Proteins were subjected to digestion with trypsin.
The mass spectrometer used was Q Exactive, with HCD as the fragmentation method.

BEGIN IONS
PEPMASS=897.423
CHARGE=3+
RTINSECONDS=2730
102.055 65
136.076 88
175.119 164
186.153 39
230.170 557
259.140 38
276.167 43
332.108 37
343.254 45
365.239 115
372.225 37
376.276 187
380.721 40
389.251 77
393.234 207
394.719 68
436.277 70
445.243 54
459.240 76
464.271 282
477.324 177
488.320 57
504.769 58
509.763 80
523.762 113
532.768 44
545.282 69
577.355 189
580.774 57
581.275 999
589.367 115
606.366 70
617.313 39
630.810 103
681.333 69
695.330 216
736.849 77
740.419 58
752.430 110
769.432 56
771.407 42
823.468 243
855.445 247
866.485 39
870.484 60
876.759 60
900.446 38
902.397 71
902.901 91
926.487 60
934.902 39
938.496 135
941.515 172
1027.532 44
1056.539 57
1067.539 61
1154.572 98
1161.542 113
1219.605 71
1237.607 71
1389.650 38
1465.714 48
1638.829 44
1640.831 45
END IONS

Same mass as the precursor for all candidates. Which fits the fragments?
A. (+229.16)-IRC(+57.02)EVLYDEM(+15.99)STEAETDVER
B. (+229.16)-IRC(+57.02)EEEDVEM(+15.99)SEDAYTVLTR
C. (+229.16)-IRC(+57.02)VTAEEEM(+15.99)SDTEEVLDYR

(+229.16)-IRC(+57.02)EEEDVEM(+15.99)SEDAYTVLTR, candidate B. b and y ions that find a matching peak: 4 for A, 19 for B and 2 for C.

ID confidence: 99%
Annotation: 581.275 [b7++]; 230.170 [tag ion]; 823.468 [y7]; 695.330 [b9++]; 175.119 [y1]; 938.496 [y8]; 589.367 [y5]; 1161.542 [b7]; 523.762 [b6++]; 752.430 [y6]; 630.810 [b8++]; 1154.572 [y10]; 136.076 [Y immonium]; 389.251 [y3]; 459.240 [b5++]; 1237.607 [y11-CH4SO]; 394.719 [b4++]; 102.055 [E immonium]; 1067.539 [y9]; 488.320 [y4]; 1465.714 [y13-CH4SO]; 343.254 [b1]; 276.167 [y2]; 771.407 [b4-NH3]; 1389.650 [b9]; 259.140 [y2-NH3]; 900.446 [b5-NH3]; 372.225 [y3-NH3]; 332.108 [internal SED]